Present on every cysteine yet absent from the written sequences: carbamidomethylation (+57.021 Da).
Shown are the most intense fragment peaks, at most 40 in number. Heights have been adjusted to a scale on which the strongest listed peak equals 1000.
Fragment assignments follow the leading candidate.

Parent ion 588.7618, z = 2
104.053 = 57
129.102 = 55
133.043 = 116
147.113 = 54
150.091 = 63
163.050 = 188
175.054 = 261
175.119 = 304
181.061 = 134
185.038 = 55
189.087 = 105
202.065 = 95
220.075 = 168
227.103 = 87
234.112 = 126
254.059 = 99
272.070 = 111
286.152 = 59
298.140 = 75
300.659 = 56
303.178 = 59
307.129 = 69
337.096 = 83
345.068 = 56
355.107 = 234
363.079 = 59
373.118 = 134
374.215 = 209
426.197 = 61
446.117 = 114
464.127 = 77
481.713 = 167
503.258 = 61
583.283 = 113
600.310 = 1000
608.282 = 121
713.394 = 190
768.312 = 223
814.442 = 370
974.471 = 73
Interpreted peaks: {"y1": 175.119, "y2": 303.178, "y3": 374.215, "y4": 503.258, "y5": 600.310, "y5(2+)": 300.659, "y6": 713.394, "y7": 814.442, "y8": 974.471, "b2": 363.079, "b3": 464.127, "y2-NH3": 286.152, "y5-NH3": 583.283, "b2-H2O": 345.068, "b3-H2O": 446.117, "a1": 175.054, "int(PE)": 227.103, "int(PEA)": 298.140, "int(PEAQ)": 426.197, "immonium C(cam)": 133.043}
Plausible peptides:
- (ac)-CCTLPEAQR, probability 0.90
Modified residues: acetylation on the N-terminus; Calculated mass: 1175.5063 Da; Precursor error: +2.3 ppm; Backbone bonds with an ion: 8 of 8; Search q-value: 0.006; Protein match: Albumin (Alb, P02770); Protein positions: 461-469; Organism: Rattus norvegicus; Precursor neutral mass: 1175.509 Da; Residues the ladder does not order: none

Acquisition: The sample originates from Rattus norvegicus. Digestion enzyme: trypsin.